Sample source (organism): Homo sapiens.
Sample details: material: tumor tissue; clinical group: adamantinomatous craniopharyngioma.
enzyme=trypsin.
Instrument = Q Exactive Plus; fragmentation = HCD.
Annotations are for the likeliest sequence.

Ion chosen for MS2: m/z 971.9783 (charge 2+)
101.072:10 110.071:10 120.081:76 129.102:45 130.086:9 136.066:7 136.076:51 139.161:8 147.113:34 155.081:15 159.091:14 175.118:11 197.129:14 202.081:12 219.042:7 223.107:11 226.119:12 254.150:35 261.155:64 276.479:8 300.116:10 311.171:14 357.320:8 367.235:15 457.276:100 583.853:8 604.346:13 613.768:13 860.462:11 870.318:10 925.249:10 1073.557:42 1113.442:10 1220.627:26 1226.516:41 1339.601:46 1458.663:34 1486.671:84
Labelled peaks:
m/z 101.072: Q immonium
m/z 120.081: F immonium
m/z 129.102: y1-H2O
m/z 130.086: y1-NH3
m/z 147.113: y1
m/z 159.091: W immonium
m/z 197.129: int(PV)
m/z 226.119: int(PQ)
m/z 261.155: y2
m/z 300.116: b2
m/z 311.171: int(PVN)
m/z 457.276: y4
m/z 604.346: y5
m/z 613.768: b10++
m/z 1113.442: b9
m/z 1226.516: b10
m/z 1339.601: b11
m/z 1486.671: b12
Assignment: C[+39.9949]RPQEDTGWLLFPVNK
Reliability: 35%
Close rivals: none
Measured neutral mass: 1941.942 Da